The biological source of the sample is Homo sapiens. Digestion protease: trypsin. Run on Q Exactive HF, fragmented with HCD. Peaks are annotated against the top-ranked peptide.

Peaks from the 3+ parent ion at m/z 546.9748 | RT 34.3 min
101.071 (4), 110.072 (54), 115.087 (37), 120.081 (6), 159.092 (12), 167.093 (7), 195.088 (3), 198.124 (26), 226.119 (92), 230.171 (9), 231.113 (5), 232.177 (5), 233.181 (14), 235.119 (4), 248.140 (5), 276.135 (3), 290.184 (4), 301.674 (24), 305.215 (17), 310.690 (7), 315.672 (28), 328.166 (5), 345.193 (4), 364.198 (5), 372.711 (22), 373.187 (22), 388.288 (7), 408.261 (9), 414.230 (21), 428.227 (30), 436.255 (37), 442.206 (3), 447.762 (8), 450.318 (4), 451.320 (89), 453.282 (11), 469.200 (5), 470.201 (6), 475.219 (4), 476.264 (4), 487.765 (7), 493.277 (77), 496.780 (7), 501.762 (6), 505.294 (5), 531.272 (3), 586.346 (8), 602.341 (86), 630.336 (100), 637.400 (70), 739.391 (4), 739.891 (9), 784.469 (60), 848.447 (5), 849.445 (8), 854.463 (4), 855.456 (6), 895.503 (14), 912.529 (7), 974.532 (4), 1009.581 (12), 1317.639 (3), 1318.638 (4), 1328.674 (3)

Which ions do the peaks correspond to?
y1 at 451.320 | y2 at 637.400 | y3 at 784.469 | y4 at 912.529 | y5 at 1009.581 | y5++ at 505.294 | b1 at 436.255 | b2 at 493.277 | b3 at 630.336 | b3++ at 315.672 | b4++ at 364.198 | b5 at 855.456 | b5++ at 428.227 | b6++ at 501.762 | y2-NH3++ at 310.690 | y4-NH3 at 895.503 | y5-NH3++ at 496.780 | a1 at 408.261 | internal GH-CO at 167.093 | internal GH at 195.088 | internal PQ-CO at 198.124 | internal PQ at 226.119 | internal HP at 235.119 | internal QF-CO at 248.140 | internal QF at 276.135 | internal PQF at 373.187 | imm(Q) at 101.071 | imm(H) at 110.072 | imm(F) at 120.081 | imm(W) at 159.092 | intact tag at 305.215

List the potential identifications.
1. [+304.2071]-MGHPQFWK[+304.2071] [99%]

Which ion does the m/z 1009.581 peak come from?
At m/z 1009.581: y5, corresponding to the last 5 residues (PQFWK), charge 1+.

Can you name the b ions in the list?
b1, b2, b3, b4, b5 and b6.

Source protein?
D-glutamate cyclase, mitochondrial (DGLUCY, Q7Z3D6), residues 87 to 94.

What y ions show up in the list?
y1, y2, y3, y4 and y5.